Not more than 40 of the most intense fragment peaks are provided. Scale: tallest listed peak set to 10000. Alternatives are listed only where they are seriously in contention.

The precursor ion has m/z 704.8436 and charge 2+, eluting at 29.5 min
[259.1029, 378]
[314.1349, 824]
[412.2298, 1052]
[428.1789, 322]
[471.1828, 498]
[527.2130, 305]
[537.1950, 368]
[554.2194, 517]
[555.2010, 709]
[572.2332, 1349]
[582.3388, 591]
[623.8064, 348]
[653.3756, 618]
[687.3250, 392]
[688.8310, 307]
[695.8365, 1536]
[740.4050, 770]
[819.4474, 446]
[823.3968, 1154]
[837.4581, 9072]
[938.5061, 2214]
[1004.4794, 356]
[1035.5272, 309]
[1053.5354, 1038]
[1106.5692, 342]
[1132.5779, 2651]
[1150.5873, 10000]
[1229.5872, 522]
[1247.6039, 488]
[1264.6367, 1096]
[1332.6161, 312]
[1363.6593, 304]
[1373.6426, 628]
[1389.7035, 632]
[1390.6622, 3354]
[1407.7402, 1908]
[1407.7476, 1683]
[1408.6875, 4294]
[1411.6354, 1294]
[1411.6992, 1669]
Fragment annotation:
* 412.23 = y4
* 582.34 = y6
* 653.38 = y7
* 740.41 = y8
* 837.46 = y9
* 938.51 = y10
* 1053.54 = y11
* 1150.59 = y12
* 1264.64 = y13
* 259.10 = b3
* 471.18 = b5
* 572.23 = b6
* 819.45 = y9-H2O
* 1035.53 = y11-H2O
* 1132.58 = y12-H2O
* 1247.60 = y13-NH3
* 623.81 = y13-H2O^2
* 554.22 = b6-H2O
* 555.20 = b6-NH3
* 695.84 = precursor-H2O^2
* 1408.69 = precursor
* 314.13 = PDT internal
* 428.18 = NPDT internal
Peptide: SGNPDTPSAGIHGAK (very strong)
Mods: none
Molecular formula: C58H93N19O22
Precursor mass error: -1.1 ppm
Bond coverage: 9 of 14
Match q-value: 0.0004
From protein: Uncharacterized protein (D1632_15980, A0A3M7L8X8)
Residues: 488-502
Organism: Chryseobacterium nematophagum

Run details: Organism: Chryseobacterium nematophagum. Digest: trypsin. Tandem mass spectra were obtained on timsTOF HT.